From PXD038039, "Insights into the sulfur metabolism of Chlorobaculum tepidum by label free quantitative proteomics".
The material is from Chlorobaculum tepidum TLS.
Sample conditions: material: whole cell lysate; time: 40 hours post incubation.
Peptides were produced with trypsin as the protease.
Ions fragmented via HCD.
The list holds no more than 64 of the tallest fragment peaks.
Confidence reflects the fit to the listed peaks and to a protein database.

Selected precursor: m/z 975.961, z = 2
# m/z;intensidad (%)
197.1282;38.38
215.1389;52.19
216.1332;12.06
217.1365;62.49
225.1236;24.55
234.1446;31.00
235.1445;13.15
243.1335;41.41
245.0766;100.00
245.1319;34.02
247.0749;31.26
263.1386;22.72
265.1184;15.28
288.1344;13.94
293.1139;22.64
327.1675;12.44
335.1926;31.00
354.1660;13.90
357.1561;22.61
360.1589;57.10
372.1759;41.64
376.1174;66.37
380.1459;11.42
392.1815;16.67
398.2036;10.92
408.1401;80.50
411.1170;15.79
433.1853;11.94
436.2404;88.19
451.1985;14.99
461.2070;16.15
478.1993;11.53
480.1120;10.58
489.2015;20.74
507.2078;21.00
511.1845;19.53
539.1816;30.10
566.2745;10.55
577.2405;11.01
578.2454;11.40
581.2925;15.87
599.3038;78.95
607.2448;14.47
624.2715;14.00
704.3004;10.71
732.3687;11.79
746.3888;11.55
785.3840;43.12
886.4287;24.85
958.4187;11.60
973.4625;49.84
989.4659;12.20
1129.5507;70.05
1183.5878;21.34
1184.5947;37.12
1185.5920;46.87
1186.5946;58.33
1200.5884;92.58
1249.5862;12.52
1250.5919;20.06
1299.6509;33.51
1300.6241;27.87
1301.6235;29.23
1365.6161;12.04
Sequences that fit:
- IMDEYVAGVSTWYTTSK, near certain
Share of listed intensity explained: 52% | Bonds covered: 13 of 16 | Stretches of unproven order: I1-M2, G8-V9, S16-K17
Peak assignments: [(1200.5884, "y11"), (436.2404, "y4"), (408.1401, "int DEY"), (599.3038, "y5"), (1129.5507, "y10"), (376.1174, "int MDE"), (217.1365, "a2"), (360.1589, "b3"), (973.4625, "y8"), (785.3840, "y6"), (245.1319, "b2"), (1299.6509, "y12"), (234.1446, "y2"), (335.1926, "y3"), (539.1816, "int MDEY"), (886.4287, "y7"), (507.2078, "int DEYV"), (489.2015, "b4"), (392.1815, "int EYV"), (461.2070, "a4"), (581.2925, "y5-H2O"), (451.1985, "int TWY"), (216.1332, "y2-H2O"), (433.1853, "int TWY-H2O")]